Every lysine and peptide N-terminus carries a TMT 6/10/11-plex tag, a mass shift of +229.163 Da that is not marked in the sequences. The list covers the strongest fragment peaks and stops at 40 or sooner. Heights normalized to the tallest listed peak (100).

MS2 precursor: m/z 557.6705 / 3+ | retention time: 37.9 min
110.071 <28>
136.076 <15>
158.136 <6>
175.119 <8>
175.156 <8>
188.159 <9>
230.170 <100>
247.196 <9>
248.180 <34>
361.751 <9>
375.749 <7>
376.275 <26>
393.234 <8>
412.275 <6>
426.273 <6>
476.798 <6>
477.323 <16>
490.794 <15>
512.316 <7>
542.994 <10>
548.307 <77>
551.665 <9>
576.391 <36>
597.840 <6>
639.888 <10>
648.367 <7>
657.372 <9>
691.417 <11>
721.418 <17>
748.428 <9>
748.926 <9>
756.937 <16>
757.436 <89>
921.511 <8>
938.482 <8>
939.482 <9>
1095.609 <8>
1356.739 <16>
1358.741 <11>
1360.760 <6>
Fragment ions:
m/z 376.275: y1
m/z 477.323: y2
m/z 576.391: y3
m/z 691.417: y4
m/z 921.511: y6
m/z 639.888: y7++
m/z 393.234: b1
m/z 375.749: b2++
m/z 426.273: b3++
m/z 490.794: b4++
m/z 1095.609: b5
m/z 548.307: b5++
m/z 597.840: b6++
m/z 648.367: b7++
m/z 551.665: prec-H2O+++
m/z 136.076: Y immonium
m/z 230.170: tag ion
Peptide: YKTEDVTK
Estimated probability: 0.99
Molecular formula: C67[13C]12H130N13[15N]3O22
Monoisotopic mass: 1669.9859 Da
Mass error: +2.2 ppm
Share of listed intensity explained: 52%
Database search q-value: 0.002
Source protein: RNA helicase (A0T1H2)
Stretches of unproven order: none

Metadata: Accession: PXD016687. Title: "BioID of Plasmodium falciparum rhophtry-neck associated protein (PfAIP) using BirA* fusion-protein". Source organism: Plasmodium falciparum. Recorded for this sample: material: schizont-infected erythrocytes; genotype: PfAIP-2xFKBP-GFP with mCherry-FRB-BirA* ligase; extract: streptavidin enrichment of biotinylated proteins; method: TMT labelling, nanoLC-MS/MS Q Exactive Plus, positive DDA; mixed samples: rapalog-treated and untreated. Enzymatic digestion was performed using trypsin.